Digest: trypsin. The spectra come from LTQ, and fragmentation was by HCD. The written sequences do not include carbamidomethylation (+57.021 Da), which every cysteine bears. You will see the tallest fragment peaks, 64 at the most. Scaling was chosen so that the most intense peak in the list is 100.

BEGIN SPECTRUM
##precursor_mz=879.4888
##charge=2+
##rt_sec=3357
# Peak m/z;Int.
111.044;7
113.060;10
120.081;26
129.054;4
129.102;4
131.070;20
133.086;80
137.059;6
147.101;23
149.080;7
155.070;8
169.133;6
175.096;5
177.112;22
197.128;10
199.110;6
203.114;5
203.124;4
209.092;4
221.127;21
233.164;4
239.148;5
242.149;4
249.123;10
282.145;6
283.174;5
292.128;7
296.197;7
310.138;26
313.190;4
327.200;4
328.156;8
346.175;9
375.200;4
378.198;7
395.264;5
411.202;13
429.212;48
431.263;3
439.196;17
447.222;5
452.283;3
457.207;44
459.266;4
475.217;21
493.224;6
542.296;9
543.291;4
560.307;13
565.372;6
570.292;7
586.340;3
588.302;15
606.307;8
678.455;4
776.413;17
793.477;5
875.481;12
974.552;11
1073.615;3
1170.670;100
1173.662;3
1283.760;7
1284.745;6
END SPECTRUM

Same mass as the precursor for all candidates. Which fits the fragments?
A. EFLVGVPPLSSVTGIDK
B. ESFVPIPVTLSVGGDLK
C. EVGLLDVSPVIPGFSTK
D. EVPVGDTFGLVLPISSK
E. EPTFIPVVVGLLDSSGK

E, sequence EPTFIPVVVGLLDSSGK. Matched b and y ions per candidate: 0 for A, 0 for B, 0 for C, 0 for D and 11 for E.

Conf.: 99%
Fragment matches: 1170.67 (y12), 457.21 (b4-H2O), 120.08 (imm(F)), 310.14 (b3-H2O), 475.22 (b4), 221.13 (internal TF-CO), 776.41 (y8), 588.30 (b5), 560.31 (a5), 875.48 (y9), 974.55 (y10), 249.12 (internal TF), 197.13 (internal PV), 346.18 (internal PTF), 606.31 (y6), 570.29 (b5-H2O), 1283.76 (y13), 296.20 (internal PVV), 378.20 (y4), 169.13 (internal PV-CO), 199.11 (a2), 565.37 (internal PVVVGL), 493.22 (y5), 395.26 (internal PVVV), 447.22 (a4), 209.09 (b2-H2O), 129.10 (y1-H2O), 452.28 (internal PVVVG), 1073.62 (y11)